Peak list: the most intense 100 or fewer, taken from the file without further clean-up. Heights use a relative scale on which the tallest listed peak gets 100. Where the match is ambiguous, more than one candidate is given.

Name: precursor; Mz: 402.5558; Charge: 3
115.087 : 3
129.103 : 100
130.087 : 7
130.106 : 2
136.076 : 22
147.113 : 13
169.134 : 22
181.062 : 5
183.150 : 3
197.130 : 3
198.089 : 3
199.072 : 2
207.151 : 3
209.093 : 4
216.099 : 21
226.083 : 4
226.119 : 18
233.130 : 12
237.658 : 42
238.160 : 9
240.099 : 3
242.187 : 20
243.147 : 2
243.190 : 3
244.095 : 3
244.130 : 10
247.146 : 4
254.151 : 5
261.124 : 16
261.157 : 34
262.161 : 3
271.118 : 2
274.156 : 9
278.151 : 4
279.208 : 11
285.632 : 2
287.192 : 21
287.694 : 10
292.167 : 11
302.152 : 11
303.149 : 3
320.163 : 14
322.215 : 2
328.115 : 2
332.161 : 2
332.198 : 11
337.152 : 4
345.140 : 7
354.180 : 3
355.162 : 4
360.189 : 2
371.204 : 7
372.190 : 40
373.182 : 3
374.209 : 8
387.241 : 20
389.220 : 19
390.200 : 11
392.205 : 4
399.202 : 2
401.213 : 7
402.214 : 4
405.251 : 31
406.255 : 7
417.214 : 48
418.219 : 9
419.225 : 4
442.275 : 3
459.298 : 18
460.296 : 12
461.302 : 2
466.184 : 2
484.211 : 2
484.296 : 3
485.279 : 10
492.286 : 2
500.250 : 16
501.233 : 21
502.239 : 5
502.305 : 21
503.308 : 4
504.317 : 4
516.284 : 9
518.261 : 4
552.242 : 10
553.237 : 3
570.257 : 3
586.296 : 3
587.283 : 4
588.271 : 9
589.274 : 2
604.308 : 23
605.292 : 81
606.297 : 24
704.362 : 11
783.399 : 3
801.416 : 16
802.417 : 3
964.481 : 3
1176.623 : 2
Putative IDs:
1) LKYPVSQ(deam)QNK (confidence 0.55)
2) LKYPVSQQ(deam)NK (confidence 0.45)
Source protein: Tyrosine-protein kinase BTK (BTK, Q06187); Position in protein: 373-382; Protein's organism: Homo sapiens; Neutral mass: 1204.646 Da
Ion assignments, assuming the first: {"129.103": "y1-H2O+", "130.087": "y1-NH3+", "130.106": "y1-H2O+ isotope", "136.076": "Imm-Y", "147.113": "y1+", "169.134": "int PV-CO", "197.130": "int PV", "233.130": "int YP-CO", "242.187": "b2+", "243.147": "y2-H2O+", "243.190": "b2+ isotope", "244.130": "y2-NH3+", "261.124": "int YP", "261.157": "y2+", "262.161": "y2+ isotope", "292.167": "int KY", "303.149": "y5++", "345.140": "int SQ(deam)Q", "371.204": "y3-H2O+", "372.190": "y3-NH3+", "387.241": "b3-H2O+", "389.220": "y3+", "392.205": "y7-H2O++", "405.251": "b3+", "406.255": "b3+ isotope", "484.296": "b4-H2O+", "485.279": "b4-NH3+", "500.250": "y4-H2O+", "501.233": "y4-NH3+", "502.239": "y4-NH3+ isotope", "502.305": "b4+", "503.308": "b4+ isotope", "518.261": "y4+", "587.283": "y5-H2O+", "588.271": "y5-NH3+", "589.274": "y5-NH3+ isotope", "605.292": "y5+", "606.297": "y5+ isotope", "704.362": "y6+", "783.399": "y7-H2O+", "801.416": "y7+", "802.417": "y7+ isotope", "964.481": "y8+"}

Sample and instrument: The sample material stems from Homo sapiens. Enzymatic digestion was performed using trypsin. These are HCD spectra.